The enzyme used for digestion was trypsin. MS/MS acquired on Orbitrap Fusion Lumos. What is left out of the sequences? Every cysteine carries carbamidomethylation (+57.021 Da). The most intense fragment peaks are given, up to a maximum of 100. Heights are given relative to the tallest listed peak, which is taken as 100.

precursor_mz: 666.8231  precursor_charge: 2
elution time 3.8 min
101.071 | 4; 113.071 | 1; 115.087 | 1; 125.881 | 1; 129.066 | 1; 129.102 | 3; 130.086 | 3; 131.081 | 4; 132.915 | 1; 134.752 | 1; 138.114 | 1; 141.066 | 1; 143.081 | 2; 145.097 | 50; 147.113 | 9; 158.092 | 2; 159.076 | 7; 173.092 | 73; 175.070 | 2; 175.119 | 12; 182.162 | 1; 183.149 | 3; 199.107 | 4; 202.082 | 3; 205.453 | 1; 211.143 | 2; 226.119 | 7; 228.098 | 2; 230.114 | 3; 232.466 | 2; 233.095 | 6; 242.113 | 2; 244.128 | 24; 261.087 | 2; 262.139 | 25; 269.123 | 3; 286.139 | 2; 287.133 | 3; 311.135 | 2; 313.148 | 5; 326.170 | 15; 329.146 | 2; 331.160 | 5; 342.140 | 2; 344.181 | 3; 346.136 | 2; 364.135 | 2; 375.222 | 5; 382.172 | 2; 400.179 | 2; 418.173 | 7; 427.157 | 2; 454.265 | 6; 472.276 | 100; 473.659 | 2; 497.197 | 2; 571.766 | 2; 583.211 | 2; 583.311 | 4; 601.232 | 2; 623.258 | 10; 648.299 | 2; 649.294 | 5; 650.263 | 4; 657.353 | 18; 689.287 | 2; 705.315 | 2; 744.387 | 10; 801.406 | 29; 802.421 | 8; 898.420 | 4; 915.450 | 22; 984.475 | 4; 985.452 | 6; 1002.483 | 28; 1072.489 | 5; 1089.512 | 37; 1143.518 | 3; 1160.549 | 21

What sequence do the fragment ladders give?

Since the precursor at m/z 666.8231 has charge 2+, its neutral mass is 1331.632 Da.

y series | from C-terminus | start H2O + H+ (19.018):
y1 147.113: +128.095 = K
y2 262.139: +115.026 = D
y3 375.222: +113.083 = L/I
y4 472.276: +97.054 = P
y6 657.353: +185.077 = possibly A + N, or G + Q
y7 744.387: +87.034 = S
y8 801.406: +57.019 = G
y9 915.450: +114.044 = N
y10 1002.483: +87.033 = S
y11 1089.512: +87.029 = S
y12 1160.549: +71.037 = A
Delta mass, final y ion to intact peptide (MH+): 172.09 = possibly A + T

Reading from the N-terminal end, the b series starts at a proton (1.007):
b2 173.092: +172.085 = possibly A + T
b3 244.128: +71.036 = A
b4 331.160: +87.032 = S

The steps fix <gap 172.085>ASSNGS<gap 185.077>PLDK, where a mass stands for residues that they leave open. Mass does not tell L from I, so L stands for either.

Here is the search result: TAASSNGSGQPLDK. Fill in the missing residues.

The gap of 172.085 is TA, calculated 172.085.
The gap of 185.077 is GQ, calculated 185.080.
The whole peptide comes to 1331.632 Da, against 1331.632 measured.

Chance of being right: 0.99
Labelled peaks:
y1 147.113
y2 262.139
y3 375.222
y4 472.276
y6 657.353
y7 744.387
y8 801.406
y9 915.450
y10 1002.483
y11 1089.512
y12 1160.549
b2 173.092
b3 244.128
b4 331.160
y1-H2O 129.102
y1-NH3 130.086
y4-H2O 454.265
y5-NH3 583.311
y9-NH3 898.420
y10-H2O 984.475
y10-NH3 985.452
y11-NH3 1072.489
y12-NH3 1143.518
b3-H2O 226.119
b4-H2O 313.148
b5-H2O 400.179
a2 145.097
internal AA-CO 115.087
internal AS-CO 131.081
internal AS-H2O 141.066
internal AA 143.081
internal AS 159.076
internal SS 175.070
internal PL-CO 183.149
internal SN 202.082
internal PL 211.143
internal AAS 230.114
internal PLD 326.170
internal SSNG 346.136
immonium Q 101.071